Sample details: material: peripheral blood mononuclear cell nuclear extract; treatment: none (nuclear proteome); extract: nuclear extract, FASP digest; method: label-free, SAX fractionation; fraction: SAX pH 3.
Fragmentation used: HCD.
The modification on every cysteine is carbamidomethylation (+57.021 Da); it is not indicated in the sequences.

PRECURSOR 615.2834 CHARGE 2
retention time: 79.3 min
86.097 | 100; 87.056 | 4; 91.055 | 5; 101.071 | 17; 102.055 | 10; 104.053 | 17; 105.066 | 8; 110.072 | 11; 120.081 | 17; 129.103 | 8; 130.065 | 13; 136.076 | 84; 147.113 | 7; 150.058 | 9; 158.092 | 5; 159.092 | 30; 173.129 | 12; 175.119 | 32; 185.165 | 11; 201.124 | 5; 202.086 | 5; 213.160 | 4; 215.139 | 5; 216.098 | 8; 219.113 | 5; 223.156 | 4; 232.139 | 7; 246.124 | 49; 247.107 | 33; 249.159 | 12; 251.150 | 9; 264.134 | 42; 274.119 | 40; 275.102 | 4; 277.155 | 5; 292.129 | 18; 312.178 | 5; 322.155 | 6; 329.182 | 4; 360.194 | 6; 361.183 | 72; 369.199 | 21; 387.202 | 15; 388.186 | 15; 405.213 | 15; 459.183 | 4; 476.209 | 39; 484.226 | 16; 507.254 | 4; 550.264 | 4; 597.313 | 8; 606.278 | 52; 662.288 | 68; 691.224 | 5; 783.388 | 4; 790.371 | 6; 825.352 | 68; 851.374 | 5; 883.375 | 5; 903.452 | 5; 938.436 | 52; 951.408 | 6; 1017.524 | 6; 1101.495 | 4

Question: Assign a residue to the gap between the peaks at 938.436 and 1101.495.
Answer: The spacing comes out at 163.059. That corresponds to tyrosine (Y), residue mass 163.063.

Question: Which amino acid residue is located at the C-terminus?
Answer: Arginine, i.e. R.

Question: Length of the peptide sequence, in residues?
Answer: It contains 9 residues.

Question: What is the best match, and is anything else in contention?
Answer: QYLYWDGER
Match confidence: 0.99

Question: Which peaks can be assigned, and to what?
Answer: 86.097 imm. L/I, 101.071 a1, 102.055 imm. E, 136.076 imm. Y, 158.092 y1-NH3, 159.092 imm. W, 175.119 y1, 249.159 internal YL-CO, 264.134 a2, 274.119 b2-H2O, 275.102 b2-NH3, 277.155 internal YL, 292.129 b2, 361.183 y3, 387.202 b3-H2O, 388.186 b3-NH3, 405.213 b3, 459.183 y4-NH3, 476.209 y4, 550.264 b4-H2O, 606.278 precursor-H2O^2+, 662.288 y5, 825.352 y6, 851.374 b6-H2O, 938.436 y7, 1101.495 y8

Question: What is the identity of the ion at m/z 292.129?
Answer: m/z 292.129 is b2: the first 2 residues (QY), charge 1+.

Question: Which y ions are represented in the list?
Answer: y1, y3, y4, y5, y6, y7 and y8.

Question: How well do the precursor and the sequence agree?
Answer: Theoretical m/z = 615.2829, thus error = +0.8 ppm.